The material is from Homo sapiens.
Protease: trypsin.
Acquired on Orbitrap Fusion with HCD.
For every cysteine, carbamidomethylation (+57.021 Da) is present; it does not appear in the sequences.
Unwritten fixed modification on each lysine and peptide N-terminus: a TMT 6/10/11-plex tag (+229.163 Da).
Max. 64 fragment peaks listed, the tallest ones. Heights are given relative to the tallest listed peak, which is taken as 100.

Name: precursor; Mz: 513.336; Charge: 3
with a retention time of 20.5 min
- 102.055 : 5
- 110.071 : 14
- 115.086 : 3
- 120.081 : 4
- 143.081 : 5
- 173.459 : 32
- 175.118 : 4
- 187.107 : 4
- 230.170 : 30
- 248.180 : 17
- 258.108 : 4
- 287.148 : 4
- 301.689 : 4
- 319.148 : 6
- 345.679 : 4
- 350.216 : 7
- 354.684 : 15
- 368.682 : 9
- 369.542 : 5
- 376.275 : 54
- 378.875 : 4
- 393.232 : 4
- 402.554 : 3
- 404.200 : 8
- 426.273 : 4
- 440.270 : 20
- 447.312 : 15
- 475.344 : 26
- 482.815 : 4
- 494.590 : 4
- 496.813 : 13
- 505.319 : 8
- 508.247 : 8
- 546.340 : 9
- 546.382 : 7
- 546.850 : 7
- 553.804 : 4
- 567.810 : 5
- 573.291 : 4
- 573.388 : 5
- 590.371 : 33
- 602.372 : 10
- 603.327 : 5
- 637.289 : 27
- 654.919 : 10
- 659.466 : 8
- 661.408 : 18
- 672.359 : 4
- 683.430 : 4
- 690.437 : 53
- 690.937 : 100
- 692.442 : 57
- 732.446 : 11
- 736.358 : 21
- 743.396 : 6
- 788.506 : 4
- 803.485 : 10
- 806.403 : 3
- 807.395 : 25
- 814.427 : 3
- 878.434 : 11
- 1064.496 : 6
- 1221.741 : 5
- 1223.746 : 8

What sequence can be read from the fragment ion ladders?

Precursor m/z 513.336, charge 3+, neutral mass 1536.986 Da.

y series, read from the C-terminus, starting from water plus a proton (19.018):
y1 376.275: +357.257 = K(+229.16)
y2 447.312: +71.037 = A
y3 546.382: +99.070 = V
y4 659.466: +113.084 = L/I
y5 788.506: +129.040 = E
From the end of the y ladder to the whole peptide (MH+): 749.49 = a gap consistent with K(+229.16) + Y, after taking off the terminal +229.16

Sequence with mass gaps: (749.49 Da)ELVAK. Mass does not tell L from I, so L stands for either.

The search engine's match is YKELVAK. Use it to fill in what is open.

749.49: [TMT6plex]-YK[TMT6plex], 749.484 by calculation
The peptide's calculated mass is 1536.985 Da.

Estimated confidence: confident, 99%
Assigned peaks: y1 = 376.28 | y2 = 447.31 | y3 = 546.38 | y4 = 659.47 | y5 = 788.51 | y6 2+ = 573.39 | b1 = 393.23 | b3 2+ = 440.27 | b4 2+ = 496.81 | b5 2+ = 546.34 | immonium E = 102.06 | cleaved tag = 230.17
Looks chimeric with: M[Oxidation]MEVAAADVK (3+, m/z 513.62): y2 = 475.34 | b2 = 508.25 | y3 = 590.37 | b3 = 637.29 | y4 = 661.41 | y5 = 732.45 | b4 = 736.36 | y6 = 803.49 | b5 = 807.40 | b6 = 878.43 | b8 = 1064.50